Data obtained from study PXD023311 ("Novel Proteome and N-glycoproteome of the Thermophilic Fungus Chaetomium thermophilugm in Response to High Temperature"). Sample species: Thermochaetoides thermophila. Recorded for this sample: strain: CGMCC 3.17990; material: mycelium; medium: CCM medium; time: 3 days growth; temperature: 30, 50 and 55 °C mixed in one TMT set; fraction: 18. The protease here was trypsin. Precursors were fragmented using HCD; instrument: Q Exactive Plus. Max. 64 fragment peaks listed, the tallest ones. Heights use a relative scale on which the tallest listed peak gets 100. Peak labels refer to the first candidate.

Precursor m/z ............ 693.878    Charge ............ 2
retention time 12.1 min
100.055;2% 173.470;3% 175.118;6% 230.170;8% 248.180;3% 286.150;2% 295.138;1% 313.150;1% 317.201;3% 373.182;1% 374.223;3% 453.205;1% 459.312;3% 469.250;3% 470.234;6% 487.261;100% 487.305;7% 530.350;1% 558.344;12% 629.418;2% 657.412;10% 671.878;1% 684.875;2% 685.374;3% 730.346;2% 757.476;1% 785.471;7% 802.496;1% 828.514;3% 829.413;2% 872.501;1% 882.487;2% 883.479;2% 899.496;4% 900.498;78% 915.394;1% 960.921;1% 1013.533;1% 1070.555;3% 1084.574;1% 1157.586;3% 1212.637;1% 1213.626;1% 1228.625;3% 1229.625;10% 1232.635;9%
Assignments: {"y1 +R": 175.12, "y4 +PSQ": 487.26, "y6 +QD": 730.35, "y7 +V": 829.41, "y9 +LA": 1013.53, "y10 +G": 1070.56, "b1 +[TMT6plex]-S": 317.20, "b2 +G": 374.22, "b3 +L": 487.31, "b4 +A": 558.34, "b5 +V": 657.41, "b6 +Q": 785.47, "b7 +D": 900.50, "b9 +PS": 1084.57, "b10 +Q": 1212.64, "y2-NH3": 286.15, "y3-NH3": 373.18, "y4-H2O": 469.25, "y4-NH3": 470.23, "b7-H2O": 882.49, "a3": 459.31, "a4": 530.35, "a5": 629.42, "a6": 757.48, "a7": 872.50, "parent-H2O++": 684.88, "internal PSQ-H2O": 295.14, "internal PSQ": 313.15, "intact tag": 230.17, "parent-H2O++ M+1": 685.37}
Best candidate: [TMT6plex]-SGLAVQDPSQR
Chance of being right: 99%
Other contenders: -
PTMs: a TMT 6/10/11-plex tag on the N-terminus; Monoisotopic mass: 1385.7466 Da; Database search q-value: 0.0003; Organism: Chaetomium thermophilum; Precursor neutral mass: 1385.741 Da; Order not fixed by the main ion series: P8-S9